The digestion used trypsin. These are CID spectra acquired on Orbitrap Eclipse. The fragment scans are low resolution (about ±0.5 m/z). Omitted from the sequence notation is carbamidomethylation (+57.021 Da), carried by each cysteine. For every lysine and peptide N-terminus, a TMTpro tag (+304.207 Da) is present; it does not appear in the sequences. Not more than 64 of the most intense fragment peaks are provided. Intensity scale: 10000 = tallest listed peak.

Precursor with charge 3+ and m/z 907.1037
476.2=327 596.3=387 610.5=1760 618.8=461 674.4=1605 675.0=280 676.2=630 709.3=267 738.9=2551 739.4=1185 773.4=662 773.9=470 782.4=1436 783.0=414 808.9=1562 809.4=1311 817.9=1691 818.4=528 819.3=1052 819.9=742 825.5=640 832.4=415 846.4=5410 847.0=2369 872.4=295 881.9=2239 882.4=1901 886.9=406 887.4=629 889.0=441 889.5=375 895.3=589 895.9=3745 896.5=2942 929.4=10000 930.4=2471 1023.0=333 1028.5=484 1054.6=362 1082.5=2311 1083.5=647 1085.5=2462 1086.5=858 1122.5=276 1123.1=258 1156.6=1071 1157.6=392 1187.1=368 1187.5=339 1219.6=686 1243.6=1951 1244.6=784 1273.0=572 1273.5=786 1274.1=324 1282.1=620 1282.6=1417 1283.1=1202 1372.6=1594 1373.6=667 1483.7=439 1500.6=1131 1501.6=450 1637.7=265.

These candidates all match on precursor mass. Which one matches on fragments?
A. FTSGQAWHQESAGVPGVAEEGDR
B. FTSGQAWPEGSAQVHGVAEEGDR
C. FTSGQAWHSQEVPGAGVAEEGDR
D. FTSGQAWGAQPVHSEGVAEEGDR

Answer: A

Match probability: 0.99
Matched peaks: 476.2 -> y4+, 676.2 -> y6+, 832.4 -> y8+, 929.4 -> y9+, 1028.5 -> y10+, 1085.5 -> y11+, 1156.6 -> y12+, 1243.6 -> y13+, 1372.6 -> y14+, 1500.6 -> y15+, 1637.7 -> y16+, 819.3 -> y16++, 825.5 -> b5+, 896.5 -> b6+, 1082.5 -> b7+, 1219.6 -> b8+, 610.5 -> b8++, 674.4 -> b9++, 738.9 -> b10++, 782.4 -> b11++, 817.9 -> b12++, 846.4 -> b13++, 895.9 -> b14++, 1122.5 -> b19++, 1187.1 -> b20++, 1273.0 -> b22++, 1483.7 -> y15-NH3+, 773.4 -> b11-H2O++, 808.9 -> b12-H2O++, 886.9 -> b14-H2O++, 1054.6 -> a7+, 930.4 -> y9+ M+1, 1083.5 -> b7+ M+1, 1086.5 -> y11+ M+1, 1157.6 -> y12+ M+1, 1244.6 -> y13+ M+1, 1373.6 -> y14+ M+1, 1501.6 -> y15+ M+1